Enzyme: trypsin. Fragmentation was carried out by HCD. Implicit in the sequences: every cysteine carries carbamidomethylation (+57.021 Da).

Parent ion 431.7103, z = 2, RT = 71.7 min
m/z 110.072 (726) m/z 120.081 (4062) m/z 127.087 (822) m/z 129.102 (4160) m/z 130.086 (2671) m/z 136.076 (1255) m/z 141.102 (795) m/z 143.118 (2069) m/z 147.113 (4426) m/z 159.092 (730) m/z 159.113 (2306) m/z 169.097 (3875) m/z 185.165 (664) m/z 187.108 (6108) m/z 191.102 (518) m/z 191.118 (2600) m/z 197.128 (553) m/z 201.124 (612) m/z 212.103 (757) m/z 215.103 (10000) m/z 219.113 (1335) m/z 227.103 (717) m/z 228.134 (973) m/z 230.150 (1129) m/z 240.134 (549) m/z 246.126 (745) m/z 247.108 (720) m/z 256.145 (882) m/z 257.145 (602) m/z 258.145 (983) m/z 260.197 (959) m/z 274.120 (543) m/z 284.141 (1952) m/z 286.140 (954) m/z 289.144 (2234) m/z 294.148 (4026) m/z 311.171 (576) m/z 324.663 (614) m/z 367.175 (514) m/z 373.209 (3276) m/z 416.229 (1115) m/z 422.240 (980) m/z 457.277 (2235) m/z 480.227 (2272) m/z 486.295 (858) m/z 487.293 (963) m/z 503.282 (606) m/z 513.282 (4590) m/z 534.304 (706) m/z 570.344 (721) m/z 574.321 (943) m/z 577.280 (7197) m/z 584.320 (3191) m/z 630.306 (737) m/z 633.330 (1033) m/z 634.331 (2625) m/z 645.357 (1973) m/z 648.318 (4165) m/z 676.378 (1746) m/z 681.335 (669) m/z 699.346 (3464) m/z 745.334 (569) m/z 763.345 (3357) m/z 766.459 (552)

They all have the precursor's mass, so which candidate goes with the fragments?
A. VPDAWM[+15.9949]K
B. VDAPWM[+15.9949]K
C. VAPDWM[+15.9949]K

Best fit: B
Looking at matched b and y ions, we get 5 for A, 10 for B and 4 for C.

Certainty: 0.99
Peak assignments: 129.102 -> y1-H2O; 130.086 -> y1-NH3; 141.102 -> int AP-CO; 147.113 -> y1; 159.092 -> immonium W; 169.097 -> int AP; 187.108 -> a2; 215.103 -> b2; 230.150 -> y2-CH4SO; 256.145 -> int PW-CO; 257.145 -> y4-CH4SO++; 258.145 -> a3; 284.141 -> int PW; 286.140 -> b3; 289.144 -> y4++; 294.148 -> y2; 324.663 -> y5++; 416.229 -> y3-CH4SO; 480.227 -> y3; 513.282 -> y4-CH4SO; 577.280 -> y4; 584.320 -> y5-CH4SO; 648.318 -> y5; 699.346 -> y6-CH4SO; 745.334 -> y6-H2O; 763.345 -> y6